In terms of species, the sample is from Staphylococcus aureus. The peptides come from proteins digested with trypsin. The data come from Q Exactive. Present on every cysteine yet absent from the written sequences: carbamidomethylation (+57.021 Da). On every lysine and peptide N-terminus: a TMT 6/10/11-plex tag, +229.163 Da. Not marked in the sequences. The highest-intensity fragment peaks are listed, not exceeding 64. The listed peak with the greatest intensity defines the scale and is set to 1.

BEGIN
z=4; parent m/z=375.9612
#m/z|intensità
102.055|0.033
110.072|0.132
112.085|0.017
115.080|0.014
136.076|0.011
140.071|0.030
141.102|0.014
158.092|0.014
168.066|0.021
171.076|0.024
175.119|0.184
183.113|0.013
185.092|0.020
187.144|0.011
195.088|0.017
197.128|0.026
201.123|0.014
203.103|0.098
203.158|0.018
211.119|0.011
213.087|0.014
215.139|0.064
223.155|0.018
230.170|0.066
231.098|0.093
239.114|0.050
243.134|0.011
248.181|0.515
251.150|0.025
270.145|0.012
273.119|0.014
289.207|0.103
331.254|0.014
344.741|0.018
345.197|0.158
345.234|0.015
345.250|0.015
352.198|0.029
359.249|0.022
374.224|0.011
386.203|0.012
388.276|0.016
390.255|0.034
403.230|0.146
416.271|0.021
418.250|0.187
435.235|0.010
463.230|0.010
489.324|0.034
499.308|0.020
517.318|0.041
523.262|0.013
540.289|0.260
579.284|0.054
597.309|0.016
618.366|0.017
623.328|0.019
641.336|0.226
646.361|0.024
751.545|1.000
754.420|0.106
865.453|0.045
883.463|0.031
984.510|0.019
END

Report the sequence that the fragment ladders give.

The precursor at m/z 375.9612 with charge 4+ has a neutral mass of 1499.816 Da.

y ions: C-terminus first, starting mass water plus a proton (19.018):
y1 175.119: +156.101 = R
y3 403.230: +228.111 = tentatively D + L/I, or E + V, or M + P, order unknown
y4 540.289: +137.059 = H
y5 641.336: +101.047 = T
y6 754.420: +113.084 = L/I
y7 883.463: +129.043 = E
y8 984.510: +101.047 = T
The gap from the last y ion to the whole peptide (MH+) is 516.31, which corresponds to tentatively M + R, after taking off the terminal +229.16, order unknown

b series from the N-terminal end, starting value H+ (1.007):
b2 418.250: +417.243 = tentatively G + M, or S + T, after taking off the terminal +229.16, order unknown
b3 517.318: +99.068 = V
b4 618.366: +101.048 = T

Partial sequence: (417.243 Da)VTELTH(228.111 Da)R. Any L could be I.

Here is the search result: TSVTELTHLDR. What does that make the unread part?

[TMT6plex]-TS weighs 417.243, for the gap of 417.243.
LD weighs 228.111, for the gap of 228.111.
Whole peptide: calculated 1499.815 Da, measured 1499.816.

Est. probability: 0.99
Peak annotations: 102.055 E immonium, 110.072 H immonium, 112.085 R-NH3 immonium, 158.092 y1-NH3, 175.119 y1, 230.170 tag ion, 273.119 y2-NH3, 352.198 int LTH, 386.203 y3-NH3, 390.255 a2, 403.230 y3, 418.250 b2, 489.324 a3, 499.308 b3-H2O, 517.318 b3, 523.262 y4-NH3, 540.289 y4, 618.366 b4, 623.328 y5-H2O, 641.336 y5, 754.420 y6, 865.453 y7-H2O, 883.463 y7, 984.510 y8